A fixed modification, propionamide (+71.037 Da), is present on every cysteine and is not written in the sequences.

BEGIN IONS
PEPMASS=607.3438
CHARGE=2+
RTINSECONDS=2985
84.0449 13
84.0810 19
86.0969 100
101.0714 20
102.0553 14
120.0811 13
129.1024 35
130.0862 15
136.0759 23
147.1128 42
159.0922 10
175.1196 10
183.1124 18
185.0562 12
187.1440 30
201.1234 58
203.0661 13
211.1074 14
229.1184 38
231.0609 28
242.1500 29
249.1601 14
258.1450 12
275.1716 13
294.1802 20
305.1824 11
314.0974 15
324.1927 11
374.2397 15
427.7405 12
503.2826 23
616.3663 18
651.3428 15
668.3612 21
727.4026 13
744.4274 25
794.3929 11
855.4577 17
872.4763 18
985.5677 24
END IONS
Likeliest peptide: EVLQQLEVQK
Reliability: secure, 99%
Lower-ranked matches: -
Modifications: none | Formula: C53H92N14O18 | Calculated mass: 1212.6714 Da | Explained intensity: 69% | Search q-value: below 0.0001 | Measured neutral mass: 1212.673 Da | Order not shown by the fragments: E1-V2
Interpreted peaks:
84.0449,imm. E-H2O
84.0810,imm. K-NH3
86.0969,imm. L/I
101.0714,imm. Q
102.0553,a(1)
129.1024,y(1)-H2O
130.0862,y(1)-NH3
147.1128,y(1)
201.1234,a(2)
211.1074,b(2)-H2O
229.1184,b(2)
242.1500,internal LQ
258.1450,y(2)-NH3
275.1716,y(2)
324.1927,b(3)-H2O
374.2397,y(3)
427.7405,y(7)-H2O^2
503.2826,y(4)
616.3663,y(5)
727.4026,y(6)-NH3
744.4274,y(6)
855.4577,y(7)-NH3
872.4763,y(7)
985.5677,y(8)

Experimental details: The analysed material came from Bos taurus. The sample: strain: German Holstein; material: kidney cortex and medulla; medium: total mixed ration, 15% crude protein. Enzyme: trypsin. Instrument = Q Exactive HF.